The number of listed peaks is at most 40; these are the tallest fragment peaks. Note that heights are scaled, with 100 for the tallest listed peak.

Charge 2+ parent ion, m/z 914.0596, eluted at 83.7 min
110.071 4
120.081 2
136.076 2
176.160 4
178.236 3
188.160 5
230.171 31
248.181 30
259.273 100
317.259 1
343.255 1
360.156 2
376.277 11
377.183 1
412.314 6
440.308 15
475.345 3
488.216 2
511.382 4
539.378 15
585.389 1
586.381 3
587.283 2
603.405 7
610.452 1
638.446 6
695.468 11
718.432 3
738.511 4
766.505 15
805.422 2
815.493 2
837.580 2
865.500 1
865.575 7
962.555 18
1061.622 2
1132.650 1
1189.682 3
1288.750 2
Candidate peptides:
1) (tmt)-PLVVGAVPFDQVK(tmt) (0.99)
Modifications: a TMT 6/10/11-plex tag on the N-terminus and a TMT 6/10/11-plex tag on K13
Formula: C81[13C]8H145N17[15N]2O21
Intensity explained: 53%
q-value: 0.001
From protein: Isochorismate synthase DhbC (dhbC, P45744)
Protein's organism: Bacillus subtilis
Measured neutral mass: 1826.105 Da
Annotation: imm(F) = 120.081, tag ion = 230.171, internal PFD = 360.156, y1 = 376.277, a2 = 412.314, b2 = 440.308, y2 = 475.345, internal PFDQ = 488.216, a3 = 511.382, b3 = 539.378, y3-NH3 = 586.381, internal PFDQV = 587.283, y3 = 603.405, a4 = 610.452, b4 = 638.446, b5 = 695.468, y4 = 718.432, a6 = 738.511, b6 = 766.505, a7 = 837.580, y5 = 865.500, b7 = 865.575, y6 = 962.555, y7 = 1061.622, y8 = 1132.650, y9 = 1189.682, y10 = 1288.750

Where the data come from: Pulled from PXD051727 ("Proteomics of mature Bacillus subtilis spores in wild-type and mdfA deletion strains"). The sample comes from Bacillus subtilis PY79. The sample: strain: PY79; material: mature spores; extract: high pH reversed-phase peptide fraction; fraction: 7. Proteins were digested with trypsin. For these measurements the instrument was Orbitrap Fusion.